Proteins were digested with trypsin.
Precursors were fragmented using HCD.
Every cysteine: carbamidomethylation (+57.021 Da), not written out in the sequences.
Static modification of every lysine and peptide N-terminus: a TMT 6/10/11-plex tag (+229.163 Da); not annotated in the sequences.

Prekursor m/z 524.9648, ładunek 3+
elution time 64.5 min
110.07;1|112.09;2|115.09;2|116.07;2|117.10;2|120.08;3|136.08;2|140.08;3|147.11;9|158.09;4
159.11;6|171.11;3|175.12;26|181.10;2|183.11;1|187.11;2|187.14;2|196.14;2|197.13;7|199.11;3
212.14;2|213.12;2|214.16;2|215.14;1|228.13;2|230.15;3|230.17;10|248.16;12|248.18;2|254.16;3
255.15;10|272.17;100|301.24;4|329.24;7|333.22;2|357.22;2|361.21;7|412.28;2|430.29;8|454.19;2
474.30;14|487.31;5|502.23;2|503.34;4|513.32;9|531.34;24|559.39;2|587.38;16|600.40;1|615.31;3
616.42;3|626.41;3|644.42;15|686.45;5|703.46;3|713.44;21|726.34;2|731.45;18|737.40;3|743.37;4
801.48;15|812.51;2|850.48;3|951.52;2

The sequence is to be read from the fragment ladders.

Neutral precursor mass: 1571.873 Da, from m/z 524.9648 at charge 3+.

The y-ion series, read from the C-terminus, with a start of 19.018 (water plus a proton):
y1 175.12: +156.10 = R
y2 272.17: +97.05 = P
y4 502.23: +230.06 = a gap consistent with D + D
y5 615.31: +113.08 = L/I
y6 743.37: +128.06 = Q
Difference between MH+ and the last y ion: 829.51 = an open gap

b-ion ladder, read starting at the N-terminus, from a single proton (1.007):
b1 329.24: +328.23 = V with the terminal +229.16
b2 430.29: +101.05 = T
b3 531.34: +101.05 = T
b4 644.42: +113.08 = L/I
b5 731.45: +87.03 = S

The complement of y 743.37 lies 99.07 from b 731.45: V

Partial sequence: VTTLSVQL[230.06]PR. Each L may be isoleucine.

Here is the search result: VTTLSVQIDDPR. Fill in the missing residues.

230.06 Da is DD, whose residues add up to 230.054.
The whole peptide comes to 1571.872 Da, against 1571.873 measured.

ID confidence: very strong, 99%
Annotation: 272.17 y2; 175.12 y1; 531.34 b3; 713.44 b5-H2O; 731.45 b5; 644.42 b4; 230.17 cleaved tag; 255.15 y2-NH3; 513.32 b3-H2O; 430.29 b2; 329.24 b1; 197.13 internal-TL-H2O; 159.11 internal-SV-CO; 301.24 a1; 503.34 a3; 743.37 y6; 158.09 y1-NH3; 703.46 a5; 616.42 a4; 626.41 b4-H2O; 254.16 y2-H2O; 615.31 y5; 187.11 internal-SV; 228.13 internal-VQ; 502.23 y4; 812.51 b6-H2O; 412.28 b2-H2O; 187.14 internal-TL-CO; 112.09 imm. R-NH3; 726.34 y6-NH3; 215.14 internal-TL